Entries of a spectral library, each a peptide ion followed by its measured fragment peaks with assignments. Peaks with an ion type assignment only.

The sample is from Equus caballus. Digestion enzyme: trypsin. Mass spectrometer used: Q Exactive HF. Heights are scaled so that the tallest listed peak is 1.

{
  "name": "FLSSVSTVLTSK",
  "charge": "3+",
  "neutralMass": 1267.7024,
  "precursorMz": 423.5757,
  "mz_values": [130.086, 147.113, 173.129, 197.128, 201.124, 215.140, 233.165, 234.145, 261.160, 335.192, 448.277, 547.346],
  "intensity_values": [0.71, 0.89, 0.60, 0.25, 0.35, 0.24, 1.00, 0.90, 0.33, 0.95, 0.80, 0.30],
  "ann": ["y1-NH3", "y1", "internal LS-CO", "internal LT-H2O", "internal LS", "internal LT", "a2", "y2", "b2", "y3", "y4", "y5"]
}
How sure: high, 99%